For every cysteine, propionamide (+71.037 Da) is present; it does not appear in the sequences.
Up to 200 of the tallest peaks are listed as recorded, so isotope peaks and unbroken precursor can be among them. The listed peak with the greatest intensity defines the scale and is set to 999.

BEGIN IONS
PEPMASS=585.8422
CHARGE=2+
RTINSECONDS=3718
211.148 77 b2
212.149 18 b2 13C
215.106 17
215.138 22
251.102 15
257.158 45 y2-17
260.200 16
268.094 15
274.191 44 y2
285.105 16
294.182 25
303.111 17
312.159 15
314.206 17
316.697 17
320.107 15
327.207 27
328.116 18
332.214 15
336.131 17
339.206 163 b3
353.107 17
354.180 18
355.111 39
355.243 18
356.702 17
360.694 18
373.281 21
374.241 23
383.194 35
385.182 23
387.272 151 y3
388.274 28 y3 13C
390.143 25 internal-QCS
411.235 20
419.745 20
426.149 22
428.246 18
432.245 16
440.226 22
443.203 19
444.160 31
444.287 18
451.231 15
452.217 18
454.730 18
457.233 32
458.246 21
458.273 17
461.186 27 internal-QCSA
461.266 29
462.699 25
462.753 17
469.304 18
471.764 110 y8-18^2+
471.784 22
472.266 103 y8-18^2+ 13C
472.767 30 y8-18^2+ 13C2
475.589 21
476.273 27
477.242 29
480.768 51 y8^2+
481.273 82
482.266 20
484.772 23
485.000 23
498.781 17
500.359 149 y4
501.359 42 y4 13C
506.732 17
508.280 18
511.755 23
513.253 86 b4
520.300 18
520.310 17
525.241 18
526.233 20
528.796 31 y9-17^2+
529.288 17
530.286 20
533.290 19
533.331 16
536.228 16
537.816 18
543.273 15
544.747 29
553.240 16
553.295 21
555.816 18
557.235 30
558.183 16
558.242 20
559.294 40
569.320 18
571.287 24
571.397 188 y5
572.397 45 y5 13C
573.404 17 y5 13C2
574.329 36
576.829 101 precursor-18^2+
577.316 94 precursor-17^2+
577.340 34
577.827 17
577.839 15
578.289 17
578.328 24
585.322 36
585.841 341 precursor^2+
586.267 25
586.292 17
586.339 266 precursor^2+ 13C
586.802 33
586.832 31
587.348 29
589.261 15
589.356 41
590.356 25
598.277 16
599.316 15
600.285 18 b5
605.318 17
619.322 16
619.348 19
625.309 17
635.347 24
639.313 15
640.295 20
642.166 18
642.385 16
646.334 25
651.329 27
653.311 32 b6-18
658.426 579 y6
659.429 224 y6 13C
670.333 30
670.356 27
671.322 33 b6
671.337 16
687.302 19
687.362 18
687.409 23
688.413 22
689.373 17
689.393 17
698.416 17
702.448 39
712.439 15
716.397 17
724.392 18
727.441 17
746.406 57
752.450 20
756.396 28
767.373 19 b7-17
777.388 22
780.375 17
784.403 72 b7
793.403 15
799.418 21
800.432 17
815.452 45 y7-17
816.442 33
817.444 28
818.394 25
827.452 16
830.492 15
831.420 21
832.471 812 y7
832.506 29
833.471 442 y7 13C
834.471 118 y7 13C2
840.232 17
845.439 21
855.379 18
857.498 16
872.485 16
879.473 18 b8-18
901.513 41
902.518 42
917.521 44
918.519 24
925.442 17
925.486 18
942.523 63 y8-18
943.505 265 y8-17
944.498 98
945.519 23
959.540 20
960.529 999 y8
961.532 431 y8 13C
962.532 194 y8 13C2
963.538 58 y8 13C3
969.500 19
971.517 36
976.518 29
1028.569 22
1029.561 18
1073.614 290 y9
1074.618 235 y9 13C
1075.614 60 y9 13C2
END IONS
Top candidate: PLQCSALLVR (secure, 99%)
PTMs: only the fixed ones
Molecular formula: C51H91N15O14S
Mass error: +9.2 ppm
Intensity explained: 67%
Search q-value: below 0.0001
Observed mass: 1169.670 Da

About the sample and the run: The biological source of the sample is Homo sapiens. Sample conditions: material: cerebral cortex; clinical group: Alzheimer disease; extract: sarkosyl-insoluble fraction. Enzyme: trypsin. Data acquired on timsTOF Pro.